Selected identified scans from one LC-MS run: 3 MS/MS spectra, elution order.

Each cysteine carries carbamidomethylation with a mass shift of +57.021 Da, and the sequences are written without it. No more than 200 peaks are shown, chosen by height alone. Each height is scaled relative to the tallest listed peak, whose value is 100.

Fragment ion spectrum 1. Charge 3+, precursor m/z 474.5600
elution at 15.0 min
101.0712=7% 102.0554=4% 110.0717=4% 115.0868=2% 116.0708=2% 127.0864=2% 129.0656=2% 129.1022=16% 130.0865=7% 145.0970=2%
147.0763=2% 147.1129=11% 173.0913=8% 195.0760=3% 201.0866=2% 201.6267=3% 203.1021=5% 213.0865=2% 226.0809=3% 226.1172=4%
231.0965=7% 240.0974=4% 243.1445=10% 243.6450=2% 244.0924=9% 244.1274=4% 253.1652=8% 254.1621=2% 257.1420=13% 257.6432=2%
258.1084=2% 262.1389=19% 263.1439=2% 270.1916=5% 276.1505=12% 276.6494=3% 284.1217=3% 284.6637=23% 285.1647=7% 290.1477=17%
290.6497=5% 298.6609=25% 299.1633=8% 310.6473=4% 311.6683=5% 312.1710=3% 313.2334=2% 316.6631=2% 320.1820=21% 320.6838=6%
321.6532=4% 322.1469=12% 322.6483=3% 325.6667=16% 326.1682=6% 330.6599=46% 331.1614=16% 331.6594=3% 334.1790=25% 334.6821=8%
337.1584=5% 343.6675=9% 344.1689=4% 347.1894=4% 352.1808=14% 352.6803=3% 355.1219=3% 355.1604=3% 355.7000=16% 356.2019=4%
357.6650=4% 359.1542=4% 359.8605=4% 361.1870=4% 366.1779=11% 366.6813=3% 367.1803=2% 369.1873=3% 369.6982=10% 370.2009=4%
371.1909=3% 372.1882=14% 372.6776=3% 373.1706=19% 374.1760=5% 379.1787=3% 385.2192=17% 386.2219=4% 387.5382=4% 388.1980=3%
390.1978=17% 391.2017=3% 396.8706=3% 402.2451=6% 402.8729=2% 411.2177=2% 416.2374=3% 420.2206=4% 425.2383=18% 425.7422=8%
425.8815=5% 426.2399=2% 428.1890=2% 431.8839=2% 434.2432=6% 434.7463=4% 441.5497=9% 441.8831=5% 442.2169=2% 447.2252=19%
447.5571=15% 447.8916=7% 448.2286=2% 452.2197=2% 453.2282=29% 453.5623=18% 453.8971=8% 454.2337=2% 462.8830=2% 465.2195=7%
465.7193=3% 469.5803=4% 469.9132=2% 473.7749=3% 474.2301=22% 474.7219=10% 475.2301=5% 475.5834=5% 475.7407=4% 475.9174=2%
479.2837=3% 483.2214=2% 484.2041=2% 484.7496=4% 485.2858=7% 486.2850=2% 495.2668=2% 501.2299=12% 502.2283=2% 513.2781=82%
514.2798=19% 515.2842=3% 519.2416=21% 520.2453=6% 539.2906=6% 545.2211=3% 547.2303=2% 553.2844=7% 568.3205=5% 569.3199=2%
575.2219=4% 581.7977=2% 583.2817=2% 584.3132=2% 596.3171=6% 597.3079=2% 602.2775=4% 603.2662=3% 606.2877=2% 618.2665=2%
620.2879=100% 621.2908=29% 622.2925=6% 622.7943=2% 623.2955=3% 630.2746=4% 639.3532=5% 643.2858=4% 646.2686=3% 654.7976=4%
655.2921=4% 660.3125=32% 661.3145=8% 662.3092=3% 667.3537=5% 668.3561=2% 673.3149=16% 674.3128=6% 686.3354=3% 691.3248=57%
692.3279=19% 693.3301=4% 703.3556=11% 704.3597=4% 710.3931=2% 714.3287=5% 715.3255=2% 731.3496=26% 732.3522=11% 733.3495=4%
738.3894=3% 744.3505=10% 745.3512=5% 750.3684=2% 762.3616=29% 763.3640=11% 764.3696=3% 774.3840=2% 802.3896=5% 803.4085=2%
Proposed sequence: IRDQM[Oxidation]AATEQDK
Estimated confidence: 99%
Order not shown by the fragments: none
Peaks accounted for:
ion	m/z
y5	620.2879
b4	513.2781
y6	691.3248
b5(2+)	330.6599
b5	660.3125
y7	762.3616
y5 M+1	621.2908
precursor-CH4SO(3+)	453.2282
b6	731.3496
y4	519.2416
b4 M+1	514.2798
y2	262.1389
y3-NH3	373.1706
y6 M+1	692.3279
precursor-CH4SO(3+) M+1	453.5623
y3	390.1978
b3	385.2192
y1-H2O	129.1022
y6-H2O	673.3149
b5(2+) M+1	331.1614
y3-H2O	372.1882
b4(2+)	257.1420
b5-NH3(2+)	322.1469
y4-H2O	501.2299
b6(2+)	366.1779
a6	703.3556
y1	147.1129
y7 M+1	763.3640
b6 M+1	732.3522
y7-H2O	744.3505
DQ internal	244.0924
b5 M+1	661.3145
b2-NH3	253.1652
AT internal	173.0913
precursor-CH4SO(3+) M+2	453.8971
a4	485.2858
immonium Q	101.0712
y1-NH3	130.0865
TE internal	231.0965
b5-CH4SO	596.3171
y6-H2O M+1	674.3128
y4 M+1	520.2453
y5 M+2	622.2925
b7	802.3896
b6-NH3	714.3287
TE-CO internal	203.1021
b6-CH4SO	667.3537
y7-H2O M+1	745.3512
y6-H2O(2+)	337.1584
b2	270.1916
y3-NH3 M+1	374.1760
y5-H2O	602.2775
b5-H2O(2+)	321.6532
y5(2+)	310.6473
b5-NH3	643.2858
b6 M+2	733.3495
y11(2+)	654.7976
a6 M+1	704.3597
b6-NH3(2+)	357.6650
immonium E	102.0554
y6 M+2	693.3301
y2-H2O	244.1274
EQ-H2O internal	240.0974
b3 M+1	386.2219
TEQ internal	359.1542
y5-NH3	603.2662
y3 M+1	391.2017
b5-NH3(2+) M+1	322.6483
y11-CH4SO(2+) M+1	623.2955
b7-CH4SO	738.3894
b4 M+2	515.2842
y7-H2O(2+)	372.6776
y7 M+2	764.3696
b6(2+) M+1	366.6813
y4-H2O M+1	502.2283
b8(2+)	452.2197
RDQM[Oxidation] internal	547.2303
b4(2+) M+1	257.6432
EQ internal	258.1084
TE-H2O internal	213.0865
a4 M+1	486.2850
b4-H2O	495.2668
b2-NH3(2+)	127.0864
y11-CH4SO(2+)	622.7943
y2 M+1	263.1439
precursor-CH4SO(3+) M+3	454.2337
b6-NH3 M+1	715.3255
AT-CO internal	145.0970
b6(2+) M+2	367.1803
b6-CH4SO M+1	668.3561

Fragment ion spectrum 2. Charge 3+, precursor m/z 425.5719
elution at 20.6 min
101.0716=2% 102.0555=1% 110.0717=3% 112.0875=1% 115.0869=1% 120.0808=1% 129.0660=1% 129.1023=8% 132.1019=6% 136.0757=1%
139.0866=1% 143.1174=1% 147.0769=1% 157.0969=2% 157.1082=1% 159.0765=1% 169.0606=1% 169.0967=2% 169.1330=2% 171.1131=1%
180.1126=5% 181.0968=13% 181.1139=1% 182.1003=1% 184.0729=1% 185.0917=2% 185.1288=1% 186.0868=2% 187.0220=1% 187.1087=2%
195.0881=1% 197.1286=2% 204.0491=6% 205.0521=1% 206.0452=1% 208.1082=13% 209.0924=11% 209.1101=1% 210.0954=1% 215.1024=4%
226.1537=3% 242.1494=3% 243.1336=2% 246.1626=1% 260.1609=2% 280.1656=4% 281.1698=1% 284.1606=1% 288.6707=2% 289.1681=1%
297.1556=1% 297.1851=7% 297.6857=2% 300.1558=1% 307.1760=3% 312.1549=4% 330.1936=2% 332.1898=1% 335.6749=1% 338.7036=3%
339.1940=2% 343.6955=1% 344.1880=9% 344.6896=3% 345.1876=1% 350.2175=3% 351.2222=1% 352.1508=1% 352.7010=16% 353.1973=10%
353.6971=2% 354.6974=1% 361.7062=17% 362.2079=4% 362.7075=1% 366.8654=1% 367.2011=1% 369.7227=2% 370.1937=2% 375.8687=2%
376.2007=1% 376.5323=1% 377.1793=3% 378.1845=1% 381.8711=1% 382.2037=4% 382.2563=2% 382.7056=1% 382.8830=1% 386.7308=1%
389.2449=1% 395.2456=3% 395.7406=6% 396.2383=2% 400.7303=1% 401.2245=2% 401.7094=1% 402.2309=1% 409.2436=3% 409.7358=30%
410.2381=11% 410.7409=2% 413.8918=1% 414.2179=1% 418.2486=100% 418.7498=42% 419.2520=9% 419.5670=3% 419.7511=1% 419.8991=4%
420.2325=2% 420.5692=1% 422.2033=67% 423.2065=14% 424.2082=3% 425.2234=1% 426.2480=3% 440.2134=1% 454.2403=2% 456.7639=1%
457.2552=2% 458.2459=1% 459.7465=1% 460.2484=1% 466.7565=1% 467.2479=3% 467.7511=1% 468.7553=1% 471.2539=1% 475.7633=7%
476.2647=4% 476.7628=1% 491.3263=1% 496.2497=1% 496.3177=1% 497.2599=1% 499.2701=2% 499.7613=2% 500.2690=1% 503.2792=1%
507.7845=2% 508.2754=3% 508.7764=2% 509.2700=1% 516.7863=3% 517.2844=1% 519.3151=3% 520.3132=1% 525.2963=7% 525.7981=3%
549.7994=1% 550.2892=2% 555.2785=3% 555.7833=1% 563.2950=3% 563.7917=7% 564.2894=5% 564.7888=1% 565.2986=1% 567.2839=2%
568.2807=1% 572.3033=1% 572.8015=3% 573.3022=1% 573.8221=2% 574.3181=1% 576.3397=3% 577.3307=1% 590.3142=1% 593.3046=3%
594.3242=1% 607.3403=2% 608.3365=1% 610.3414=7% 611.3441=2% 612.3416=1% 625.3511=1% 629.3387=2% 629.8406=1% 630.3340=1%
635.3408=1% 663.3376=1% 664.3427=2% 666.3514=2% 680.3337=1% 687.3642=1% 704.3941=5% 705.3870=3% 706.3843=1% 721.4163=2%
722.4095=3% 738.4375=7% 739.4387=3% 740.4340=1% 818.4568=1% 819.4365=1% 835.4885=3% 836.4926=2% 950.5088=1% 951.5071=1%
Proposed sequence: QPVDPKRHGQL
Estimated confidence: 99%
Order not shown by the fragments: H8-G9
Peaks accounted for:
ion	m/z
y7(2+)	418.2486
b4-H2O	422.2033
y7(2+) M+1	418.7498
y7-NH3(2+)	409.7358
b4-H2O M+1	423.2065
b2-H2O	208.1082
y7-NH3(2+) M+1	410.2381
b2-NH3	209.0924
y7(2+) M+2	419.2520
y9(2+)	525.2963
b10-NH3(2+)	563.7917
y8(2+)	475.7633
y6	738.4375
y5	610.3414
y1	132.1019
b10-NH3(2+) M+1	564.2894
PKRHGQ internal	704.3941
VD internal	215.1024
PVD internal	312.1549
y8(2+) M+1	476.2647
precursor-NH3(3+)	419.8991
PKRHG internal	576.3397
y8-NH3(2+)	467.2479
precursor-H2O(3+)	419.5670
immonium H	110.0717
y6 M+1	739.4387
y9-NH3(2+)	516.7863
y9(2+) M+1	525.7981
b10-H2O(2+)	563.2950
y7	835.4885
PK internal	226.1537
PKRH internal	519.3151
y2-H2O	242.1494
b3-H2O	307.1760
b4-H2O M+2	424.2082
b9(2+)	508.2754
GQ internal	186.0868
y6(2+)	369.7227
y2-NH3	243.1336
y4	454.2403
y6-NH3	721.4163
y10(2+)	573.8221
PKR internal	382.2563
b9-NH3(2+)	499.7613
y7-NH3(2+) M+2	410.7409
VD-CO internal	187.1087
PV-CO internal	169.1330
y5 M+1	611.3441
a1	101.0716
PV internal	197.1286
b9(2+) M+1	508.7764
y2	260.1609
y7 M+1	836.4926
b9-H2O(2+)	499.2701
precursor-NH3(3+) M+1	420.2325
b10-NH3(2+) M+2	564.7888
y9-NH3(2+) M+1	517.2844
y10(3+)	382.8830
y8(2+) M+2	476.7628
y7(2+) M+3	419.7511
immonium R-NH3	112.0875
y8-NH3(2+) M+1	467.7511
y7-NH3	818.4568
b2-H2O M+1	209.1101
b8-NH3(2+)	471.2539
b4	440.2134
HG internal	195.0881
b10(2+)	572.3033
y3-NH3	300.1558
b2-NH3 M+1	210.0954
y8	950.5088
precursor-NH3(3+) M+2	420.5692
y8 M+1	951.5071
y5 M+2	612.3416
y8-H2O(2+)	466.7565

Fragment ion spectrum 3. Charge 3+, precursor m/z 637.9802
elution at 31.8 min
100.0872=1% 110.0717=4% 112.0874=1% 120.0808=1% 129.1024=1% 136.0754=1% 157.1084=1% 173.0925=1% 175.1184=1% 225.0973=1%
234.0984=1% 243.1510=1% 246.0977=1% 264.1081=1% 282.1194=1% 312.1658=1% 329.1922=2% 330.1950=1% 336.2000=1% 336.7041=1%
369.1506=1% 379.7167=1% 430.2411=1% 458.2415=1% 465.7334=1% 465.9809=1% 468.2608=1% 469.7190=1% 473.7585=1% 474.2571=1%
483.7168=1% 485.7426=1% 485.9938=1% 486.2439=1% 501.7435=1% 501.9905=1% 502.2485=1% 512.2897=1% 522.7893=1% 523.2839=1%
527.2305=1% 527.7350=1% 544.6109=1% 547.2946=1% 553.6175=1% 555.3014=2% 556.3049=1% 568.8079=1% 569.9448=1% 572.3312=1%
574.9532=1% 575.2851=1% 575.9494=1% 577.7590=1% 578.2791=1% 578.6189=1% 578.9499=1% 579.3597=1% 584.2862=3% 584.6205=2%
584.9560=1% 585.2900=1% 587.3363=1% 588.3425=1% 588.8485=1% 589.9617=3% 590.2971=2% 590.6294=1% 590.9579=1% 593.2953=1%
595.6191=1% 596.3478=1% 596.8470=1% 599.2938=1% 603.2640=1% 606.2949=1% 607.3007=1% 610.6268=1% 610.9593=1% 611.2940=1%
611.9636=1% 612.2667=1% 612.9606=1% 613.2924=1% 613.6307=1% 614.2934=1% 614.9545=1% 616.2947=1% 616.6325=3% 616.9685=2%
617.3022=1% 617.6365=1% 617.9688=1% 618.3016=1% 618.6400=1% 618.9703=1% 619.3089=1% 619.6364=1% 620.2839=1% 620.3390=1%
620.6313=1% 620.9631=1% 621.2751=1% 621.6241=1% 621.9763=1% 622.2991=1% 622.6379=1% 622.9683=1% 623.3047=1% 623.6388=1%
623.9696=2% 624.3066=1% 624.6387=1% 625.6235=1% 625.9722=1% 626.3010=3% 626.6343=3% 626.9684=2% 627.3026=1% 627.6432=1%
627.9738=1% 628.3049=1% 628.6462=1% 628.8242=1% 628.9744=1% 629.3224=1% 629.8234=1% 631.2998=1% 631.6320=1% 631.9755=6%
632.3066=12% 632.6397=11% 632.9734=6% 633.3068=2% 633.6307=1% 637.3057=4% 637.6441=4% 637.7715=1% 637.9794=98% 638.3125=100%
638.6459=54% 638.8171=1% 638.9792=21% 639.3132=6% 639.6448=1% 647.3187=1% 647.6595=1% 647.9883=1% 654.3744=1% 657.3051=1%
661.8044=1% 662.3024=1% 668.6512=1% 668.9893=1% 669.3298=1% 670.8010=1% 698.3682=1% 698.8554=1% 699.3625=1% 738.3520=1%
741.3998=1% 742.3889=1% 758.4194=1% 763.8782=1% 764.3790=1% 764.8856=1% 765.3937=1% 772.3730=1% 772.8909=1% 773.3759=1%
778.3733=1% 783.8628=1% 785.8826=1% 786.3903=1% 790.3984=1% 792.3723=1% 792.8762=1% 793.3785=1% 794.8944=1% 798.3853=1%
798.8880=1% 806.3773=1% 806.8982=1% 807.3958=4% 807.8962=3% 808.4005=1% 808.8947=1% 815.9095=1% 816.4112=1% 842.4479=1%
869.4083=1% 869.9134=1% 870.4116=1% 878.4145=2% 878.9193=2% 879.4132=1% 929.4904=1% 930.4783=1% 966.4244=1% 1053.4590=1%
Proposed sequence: GSHSMRYFSTSVSRPGR
Estimated confidence: 99%
Order not shown by the fragments: M5-R6, P15-G16
Peaks accounted for:
ion	m/z
precursor(3+) M+1	638.3125
precursor(3+)	637.9794
precursor(3+) M+2	638.6459
precursor(3+) M+3	638.9792
precursor-NH3(3+)	632.3066
precursor-NH3(3+) M+1	632.6397
precursor-H2O(3+)	631.9755
precursor-NH3(3+) M+2	632.9734
y14-NH3(2+)	807.3958
immonium H	110.0717
y14-NH3(2+) M+1	807.8962
y15(3+)	589.9617
precursor-NH3(3+) M+3	633.3068
y15(3+) M+1	590.2971
y3	329.1922
y5-NH3	555.3014
y14-NH3(2+) M+2	808.4005
b3	282.1194
b14(2+)	792.3723
y13-NH3(2+)	763.8782
y1	175.1184
y7-NH3	741.3998
y11(2+) M+1	629.3224
y15(3+) M+2	590.6294
b11-H2O(2+)	612.2667
y13-NH3(2+) M+1	764.3790
b14(2+) M+1	792.8762
y11(2+)	628.8242
y16(3+)	618.9703
b3-H2O	264.1081
b16(2+)	869.4083
immonium R-NH3	112.0874
y14(2+)	815.9095
y5	572.3312
b11(2+)	621.2751
y16(3+) M+1	619.3089
SH internal	225.0973
b14(2+) M+2	793.3785
immonium F	120.0808
b16(2+) M+1	869.9134
y8-NH3	842.4479
y7(2+)	379.7167
y14(2+) M+1	816.4112
y8(2+)	430.2411
b16(2+) M+2	870.4116
b4	369.1506
y5-NH3 M+1	556.3049
y6-NH3	654.3744
y13-NH3(2+) M+2	764.8856
immonium Y	136.0754
y4(2+)	243.1510
y6(2+)	336.2000
y9-NH3	929.4904
b8(2+)	483.7168
b9(2+)	527.2305
y3-NH3	312.1658
y12-NH3(2+)	698.3682
y14-H2O(2+)	806.8982
y4-NH3	468.2608
y11(2+) M+2	629.8234
y9(2+)	473.7585
y3 M+1	330.1950
y9(2+) M+1	474.2571
y7	758.4194
b12(2+)	670.8010
b14-NH3(2+)	783.8628
b8	966.4244
b12-NH3(2+)	662.3024
b9(2+) M+1	527.7350
y10(2+)	547.2946
b10(2+)	577.7590
y1-H2O	157.1084
b12-H2O(2+)	661.8044
b9	1053.4590
y6(2+) M+1	336.7041
y13-NH3(2+) M+3	765.3937

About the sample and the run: Sampled organism(s): Homo sapiens. Recorded for this sample: strain: HCC1937; material: cells; extract: HLA class I bound peptides (immunoprecipitation); method: Q Exactive. Fragmentation was carried out by HCD.